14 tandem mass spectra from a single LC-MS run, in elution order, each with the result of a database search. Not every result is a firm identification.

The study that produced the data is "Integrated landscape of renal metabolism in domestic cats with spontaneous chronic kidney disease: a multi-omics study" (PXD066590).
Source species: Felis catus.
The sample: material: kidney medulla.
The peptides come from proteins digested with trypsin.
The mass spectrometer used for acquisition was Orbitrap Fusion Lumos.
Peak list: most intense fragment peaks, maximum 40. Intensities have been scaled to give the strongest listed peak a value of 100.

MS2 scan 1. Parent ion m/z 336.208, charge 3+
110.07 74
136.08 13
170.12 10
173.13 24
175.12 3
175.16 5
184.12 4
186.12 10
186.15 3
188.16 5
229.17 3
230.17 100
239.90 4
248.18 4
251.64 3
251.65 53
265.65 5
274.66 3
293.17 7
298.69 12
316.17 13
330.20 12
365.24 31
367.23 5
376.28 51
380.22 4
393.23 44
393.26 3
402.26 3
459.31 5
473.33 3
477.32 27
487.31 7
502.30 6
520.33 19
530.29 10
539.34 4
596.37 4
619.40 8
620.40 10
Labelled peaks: no assignments
Interpretation: unknown

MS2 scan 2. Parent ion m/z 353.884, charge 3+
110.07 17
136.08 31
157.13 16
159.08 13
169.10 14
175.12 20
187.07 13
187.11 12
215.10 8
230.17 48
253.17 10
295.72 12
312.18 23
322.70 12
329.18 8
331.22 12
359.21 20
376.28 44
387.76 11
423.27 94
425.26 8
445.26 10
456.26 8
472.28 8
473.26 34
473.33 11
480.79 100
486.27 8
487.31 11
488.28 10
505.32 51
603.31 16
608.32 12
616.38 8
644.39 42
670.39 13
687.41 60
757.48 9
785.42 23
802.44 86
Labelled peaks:
175.12: y1 +R
331.22: b1 +[TMT6plex]-T
644.39: b4 +AEL
757.48: b5 +L
230.17: whole tag
Interpretation: [TMT6plex]-TAELLAGR
Probability: 0.40

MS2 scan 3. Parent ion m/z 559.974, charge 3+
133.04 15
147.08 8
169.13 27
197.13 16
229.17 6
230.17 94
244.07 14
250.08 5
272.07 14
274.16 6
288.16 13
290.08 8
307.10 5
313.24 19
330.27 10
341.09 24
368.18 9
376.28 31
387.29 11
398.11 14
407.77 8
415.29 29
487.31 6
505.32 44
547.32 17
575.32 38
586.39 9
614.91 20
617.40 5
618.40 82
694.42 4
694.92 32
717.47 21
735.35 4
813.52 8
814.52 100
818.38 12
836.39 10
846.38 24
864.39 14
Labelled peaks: no assignments
Interpretation: no confident match

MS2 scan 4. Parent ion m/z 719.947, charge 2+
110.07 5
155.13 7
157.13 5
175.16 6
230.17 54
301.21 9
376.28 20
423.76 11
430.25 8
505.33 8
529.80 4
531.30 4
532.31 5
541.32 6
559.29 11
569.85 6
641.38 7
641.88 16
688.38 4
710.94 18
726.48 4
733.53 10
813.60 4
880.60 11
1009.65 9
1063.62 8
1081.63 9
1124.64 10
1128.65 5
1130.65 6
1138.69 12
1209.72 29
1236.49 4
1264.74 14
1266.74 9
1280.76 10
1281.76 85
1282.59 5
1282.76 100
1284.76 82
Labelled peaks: no assignments
Interpretation: not identified

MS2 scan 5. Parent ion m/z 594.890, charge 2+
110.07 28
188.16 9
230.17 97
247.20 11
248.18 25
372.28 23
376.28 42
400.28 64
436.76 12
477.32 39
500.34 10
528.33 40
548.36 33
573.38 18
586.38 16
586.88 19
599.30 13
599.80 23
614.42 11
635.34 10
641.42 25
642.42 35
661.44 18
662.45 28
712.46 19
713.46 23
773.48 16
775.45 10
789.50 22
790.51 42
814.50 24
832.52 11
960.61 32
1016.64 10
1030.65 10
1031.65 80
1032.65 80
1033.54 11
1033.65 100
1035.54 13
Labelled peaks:
376.28: y1 +K[TMT6plex]
477.32: y2 +T
548.36: y3 +A
661.44: y4 +L
528.33: b3 +[TMT6plex]-NLA
641.42: b4 +L
712.46: b5 +A
500.34: a3
230.17: whole tag
Interpretation: [TMT6plex]-NLALATK[TMT6plex]
Probability: 0.60

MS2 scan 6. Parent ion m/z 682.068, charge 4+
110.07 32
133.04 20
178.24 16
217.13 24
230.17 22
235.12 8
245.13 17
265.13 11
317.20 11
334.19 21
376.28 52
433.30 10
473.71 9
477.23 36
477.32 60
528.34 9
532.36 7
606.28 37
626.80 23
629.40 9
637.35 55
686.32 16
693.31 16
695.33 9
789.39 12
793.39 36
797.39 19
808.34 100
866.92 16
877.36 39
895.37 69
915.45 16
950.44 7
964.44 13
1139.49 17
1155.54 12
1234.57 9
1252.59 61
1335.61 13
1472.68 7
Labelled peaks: no assignments
Interpretation: none found

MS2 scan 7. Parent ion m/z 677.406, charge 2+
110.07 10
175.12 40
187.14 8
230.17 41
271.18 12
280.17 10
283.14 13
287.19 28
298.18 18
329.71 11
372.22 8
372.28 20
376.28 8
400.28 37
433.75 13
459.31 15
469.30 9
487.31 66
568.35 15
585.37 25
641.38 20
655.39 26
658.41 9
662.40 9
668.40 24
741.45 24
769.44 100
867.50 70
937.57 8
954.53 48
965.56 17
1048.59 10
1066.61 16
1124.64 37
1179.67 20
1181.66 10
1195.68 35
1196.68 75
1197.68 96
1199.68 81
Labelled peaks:
175.12: y1 +R
867.50: y7
954.53: y8 +S
400.28: b2 +[TMT6plex]-AV
487.31: b3 +S
1066.61: b8
271.18: y2-NH3
469.30: b3-H2O
1048.59: b8-H2O
372.28: a2
459.31: a3
668.40: precursor-H2O^2
110.07: imm. H
230.17: whole tag
Interpretation: [TMT6plex]-AVSLTHLDLR
Probability: 0.50

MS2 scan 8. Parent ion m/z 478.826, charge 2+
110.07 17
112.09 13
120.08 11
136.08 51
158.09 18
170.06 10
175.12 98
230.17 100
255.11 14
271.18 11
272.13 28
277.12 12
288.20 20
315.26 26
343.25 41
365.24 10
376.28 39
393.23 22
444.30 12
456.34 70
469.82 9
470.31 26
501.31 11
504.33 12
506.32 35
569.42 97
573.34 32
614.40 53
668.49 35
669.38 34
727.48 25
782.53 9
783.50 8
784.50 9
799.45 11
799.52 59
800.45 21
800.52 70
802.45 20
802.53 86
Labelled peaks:
175.12: y1 +R
501.31: y5
614.40: y6 +L
343.25: b1 +[TMT6plex]-I
456.34: b2 +L
569.42: b3 +L
668.49: b4 +V
782.53: b6 +GG
158.09: y1-NH3
272.13: y3-NH3
315.26: a1
469.82: precursor-H2O^2
470.31: precursor-NH3^2
112.09: imm. R-NH3
230.17: whole tag
Interpretation: [TMT6plex]-ILLVGGR
Probability: 0.70

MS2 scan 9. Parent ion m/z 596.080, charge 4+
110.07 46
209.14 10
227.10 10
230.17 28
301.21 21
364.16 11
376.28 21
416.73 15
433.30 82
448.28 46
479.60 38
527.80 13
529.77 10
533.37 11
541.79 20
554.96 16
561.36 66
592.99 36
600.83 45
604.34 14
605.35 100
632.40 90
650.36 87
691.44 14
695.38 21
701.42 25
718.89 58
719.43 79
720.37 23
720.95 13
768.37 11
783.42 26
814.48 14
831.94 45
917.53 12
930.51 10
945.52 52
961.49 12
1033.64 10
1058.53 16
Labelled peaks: no assignments
Interpretation: not identified

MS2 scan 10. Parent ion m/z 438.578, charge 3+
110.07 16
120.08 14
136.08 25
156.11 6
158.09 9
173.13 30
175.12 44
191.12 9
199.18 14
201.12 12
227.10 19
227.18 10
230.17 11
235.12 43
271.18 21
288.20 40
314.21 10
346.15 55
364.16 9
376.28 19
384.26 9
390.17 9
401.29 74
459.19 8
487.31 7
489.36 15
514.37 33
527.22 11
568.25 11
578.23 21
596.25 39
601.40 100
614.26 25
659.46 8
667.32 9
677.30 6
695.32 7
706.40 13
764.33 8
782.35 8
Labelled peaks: no assignments
Interpretation: no reliable match

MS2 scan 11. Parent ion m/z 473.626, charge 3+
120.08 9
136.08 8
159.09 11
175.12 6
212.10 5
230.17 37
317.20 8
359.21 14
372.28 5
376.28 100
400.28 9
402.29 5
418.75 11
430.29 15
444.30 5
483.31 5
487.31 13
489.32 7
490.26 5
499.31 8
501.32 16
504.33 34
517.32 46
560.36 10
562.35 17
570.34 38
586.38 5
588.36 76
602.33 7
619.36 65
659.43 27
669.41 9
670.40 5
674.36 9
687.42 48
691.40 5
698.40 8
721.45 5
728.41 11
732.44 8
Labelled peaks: no assignments
Interpretation: no peptide assigned

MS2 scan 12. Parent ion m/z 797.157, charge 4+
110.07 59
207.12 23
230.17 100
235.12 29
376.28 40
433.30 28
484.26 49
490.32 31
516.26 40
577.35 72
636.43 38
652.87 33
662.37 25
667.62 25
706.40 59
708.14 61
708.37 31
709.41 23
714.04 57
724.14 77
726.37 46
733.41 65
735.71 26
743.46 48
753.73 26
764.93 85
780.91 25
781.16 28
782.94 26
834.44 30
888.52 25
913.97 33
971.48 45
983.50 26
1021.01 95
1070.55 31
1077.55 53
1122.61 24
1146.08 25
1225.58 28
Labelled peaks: no assignments
Interpretation: no reliable match

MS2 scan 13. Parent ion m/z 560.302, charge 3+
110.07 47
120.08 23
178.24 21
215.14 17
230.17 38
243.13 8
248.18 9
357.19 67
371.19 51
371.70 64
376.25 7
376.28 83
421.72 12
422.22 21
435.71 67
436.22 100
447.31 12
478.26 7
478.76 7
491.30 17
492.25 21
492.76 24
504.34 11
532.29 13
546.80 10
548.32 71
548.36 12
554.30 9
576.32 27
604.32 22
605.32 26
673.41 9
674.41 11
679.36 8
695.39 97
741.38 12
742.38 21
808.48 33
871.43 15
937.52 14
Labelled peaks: no assignments
Interpretation: not identified

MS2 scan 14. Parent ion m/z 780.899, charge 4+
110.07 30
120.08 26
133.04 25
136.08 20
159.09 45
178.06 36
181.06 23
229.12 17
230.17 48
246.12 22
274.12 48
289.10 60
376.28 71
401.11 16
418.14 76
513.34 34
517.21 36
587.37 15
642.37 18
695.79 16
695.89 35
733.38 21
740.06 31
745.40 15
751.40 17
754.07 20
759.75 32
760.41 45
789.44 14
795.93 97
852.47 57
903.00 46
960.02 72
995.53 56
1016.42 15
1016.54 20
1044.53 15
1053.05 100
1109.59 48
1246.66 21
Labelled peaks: no assignments
Interpretation: no peptide assigned